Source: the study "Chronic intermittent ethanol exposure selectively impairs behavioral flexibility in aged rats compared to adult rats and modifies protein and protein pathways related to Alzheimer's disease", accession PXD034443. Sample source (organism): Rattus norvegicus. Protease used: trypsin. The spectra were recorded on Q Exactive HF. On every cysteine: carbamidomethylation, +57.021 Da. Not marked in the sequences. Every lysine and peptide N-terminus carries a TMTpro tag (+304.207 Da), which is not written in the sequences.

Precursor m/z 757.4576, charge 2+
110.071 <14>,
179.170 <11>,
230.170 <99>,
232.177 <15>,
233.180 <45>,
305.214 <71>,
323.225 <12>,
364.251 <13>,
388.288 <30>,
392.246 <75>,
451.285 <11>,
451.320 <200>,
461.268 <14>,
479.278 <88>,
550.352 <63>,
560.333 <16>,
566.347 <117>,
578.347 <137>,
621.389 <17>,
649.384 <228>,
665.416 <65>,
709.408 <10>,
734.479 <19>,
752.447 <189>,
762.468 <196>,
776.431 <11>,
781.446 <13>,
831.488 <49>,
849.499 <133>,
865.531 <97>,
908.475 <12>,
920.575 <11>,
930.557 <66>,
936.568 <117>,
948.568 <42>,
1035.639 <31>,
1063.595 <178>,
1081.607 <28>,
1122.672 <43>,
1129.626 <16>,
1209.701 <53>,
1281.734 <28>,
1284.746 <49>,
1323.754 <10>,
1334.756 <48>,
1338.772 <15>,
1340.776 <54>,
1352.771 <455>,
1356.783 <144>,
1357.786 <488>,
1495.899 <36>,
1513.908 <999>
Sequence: SSVALSVDK [0.99]
Formula: C54[13C]14H118N12[15N]4O21
Calculated mass: 1512.9009 Da
Error: -0.1 ppm
Order not fixed by the main ion series: none
Explained peaks: intact tag at 305.214, a1+ at 364.251, b1+ at 392.246, a2+ at 451.285, y1+ at 451.320, b2-H2O+ at 461.268, b2+ at 479.278, a3+ at 550.352, b3-H2O+ at 560.333, y2+ at 566.347, b3+ at 578.347, a4+ at 621.389, b4+ at 649.384, y3+ at 665.416, y4+ at 752.447, b5+ at 762.468, b6-H2O+ at 831.488, b6+ at 849.499, y5+ at 865.531, a7+ at 920.575, b7-H2O+ at 930.557, y6+ at 936.568, b7+ at 948.568, y7+ at 1035.639, b8+ at 1063.595, y8+ at 1122.672, precursor+ at 1513.908